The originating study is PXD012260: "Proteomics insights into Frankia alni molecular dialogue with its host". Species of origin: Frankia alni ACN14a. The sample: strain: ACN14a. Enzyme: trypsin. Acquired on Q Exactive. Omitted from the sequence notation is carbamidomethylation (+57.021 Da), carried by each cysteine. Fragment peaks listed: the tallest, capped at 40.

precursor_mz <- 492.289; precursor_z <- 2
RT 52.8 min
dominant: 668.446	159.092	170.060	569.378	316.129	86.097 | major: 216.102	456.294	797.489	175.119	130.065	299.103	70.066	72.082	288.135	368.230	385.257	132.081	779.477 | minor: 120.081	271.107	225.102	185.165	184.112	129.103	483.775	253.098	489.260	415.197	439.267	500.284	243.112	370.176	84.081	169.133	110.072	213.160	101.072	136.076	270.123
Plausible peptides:
1) WEVLAPLR, 0.99
PTMs: none; Cleavages seen: 6 of 7; Observed mass: 982.563 Da; Residues the ladder does not order: P6-L7
Annotation: 668.446 = y6, 159.092 = imm(W), 569.378 = y5, 316.129 = b2, 86.097 = imm(L/I), 456.294 = y4, 797.489 = y7, 175.119 = y1, 70.066 = imm(P), 72.082 = imm(V), 288.135 = a2, 368.230 = y3-NH3, 385.257 = y3, 779.477 = y7-H2O, 185.165 = internal VL-CO, 483.775 = prec-NH3(2+), 415.197 = b3, 439.267 = y4-NH3, 213.160 = internal VL